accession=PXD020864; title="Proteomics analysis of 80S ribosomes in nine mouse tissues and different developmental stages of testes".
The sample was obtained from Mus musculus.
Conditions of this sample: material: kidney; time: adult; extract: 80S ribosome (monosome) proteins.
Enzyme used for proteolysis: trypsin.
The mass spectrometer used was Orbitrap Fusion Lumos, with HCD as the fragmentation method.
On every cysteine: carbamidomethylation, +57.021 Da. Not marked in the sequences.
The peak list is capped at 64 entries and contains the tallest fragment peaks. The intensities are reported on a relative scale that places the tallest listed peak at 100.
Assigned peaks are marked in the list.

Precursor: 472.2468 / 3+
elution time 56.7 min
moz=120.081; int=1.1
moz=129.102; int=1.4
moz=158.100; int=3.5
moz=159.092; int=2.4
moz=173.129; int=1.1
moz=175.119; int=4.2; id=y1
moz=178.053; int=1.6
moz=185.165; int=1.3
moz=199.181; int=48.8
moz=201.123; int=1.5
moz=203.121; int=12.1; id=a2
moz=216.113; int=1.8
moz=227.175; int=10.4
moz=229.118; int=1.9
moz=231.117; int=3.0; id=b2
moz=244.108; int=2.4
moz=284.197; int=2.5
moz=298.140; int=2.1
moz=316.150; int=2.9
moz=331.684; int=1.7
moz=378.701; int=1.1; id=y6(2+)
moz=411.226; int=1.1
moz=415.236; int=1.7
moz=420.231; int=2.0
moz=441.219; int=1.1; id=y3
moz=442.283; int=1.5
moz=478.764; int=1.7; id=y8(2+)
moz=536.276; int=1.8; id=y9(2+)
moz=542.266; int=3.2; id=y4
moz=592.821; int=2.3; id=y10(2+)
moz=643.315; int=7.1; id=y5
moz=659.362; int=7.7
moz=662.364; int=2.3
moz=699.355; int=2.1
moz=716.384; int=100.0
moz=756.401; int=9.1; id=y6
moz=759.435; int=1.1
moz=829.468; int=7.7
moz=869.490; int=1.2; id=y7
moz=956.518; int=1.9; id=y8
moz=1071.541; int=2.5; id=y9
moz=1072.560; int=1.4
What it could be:
#1 MVLDSILTTHER (high, 90%)
Calculated mass: 1413.7286 Da
Explained intensity: 19%
Backbone bonds with an ion: 9 of 11
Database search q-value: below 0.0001
Protein: Large ribosomal subunit protein mL48 (Mrpl48, E9QPQ8)
Location: 143-154
Species: Mus musculus
Observed mass: 1413.719 Da
Residues whose order the peaks leave open: M1-V2, H10-E11